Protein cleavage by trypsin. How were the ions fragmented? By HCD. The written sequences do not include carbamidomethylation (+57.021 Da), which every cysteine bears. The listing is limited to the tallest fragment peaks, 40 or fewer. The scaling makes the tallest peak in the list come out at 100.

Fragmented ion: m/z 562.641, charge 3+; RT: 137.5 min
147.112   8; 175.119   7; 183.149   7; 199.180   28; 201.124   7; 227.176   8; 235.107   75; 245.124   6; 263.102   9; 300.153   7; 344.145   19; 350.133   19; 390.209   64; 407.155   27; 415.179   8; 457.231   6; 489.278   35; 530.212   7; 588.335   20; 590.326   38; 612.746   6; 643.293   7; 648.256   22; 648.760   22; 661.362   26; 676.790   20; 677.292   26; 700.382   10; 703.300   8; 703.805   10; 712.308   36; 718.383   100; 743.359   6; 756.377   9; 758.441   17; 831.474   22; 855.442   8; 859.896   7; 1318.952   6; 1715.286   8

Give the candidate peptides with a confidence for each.
ILN[Deamidated]DLADVLGATVGASR
How sure: highly likely
Runners-up: -

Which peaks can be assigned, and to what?
718.383,y8
390.209,y4
590.326,y6
489.278,y5
199.180,a2
661.362,y7
831.474,y9
344.145,internal LN[Deamidated]D
756.377,b7
855.442,b8
227.176,b2
415.179,internal N[Deamidated]DLA
175.119,y1
201.124,internal TV
300.153,internal DLA
245.124,y2-NH3
457.231,b4

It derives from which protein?
Electron transfer flavoprotein subunit alpha (B9G79_00055, A0A1Z3N3L6, Bdellovibrio bacteriovorus), residues 219 to 235.

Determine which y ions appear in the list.
y1, y4, y5, y6, y7, y8 and y9.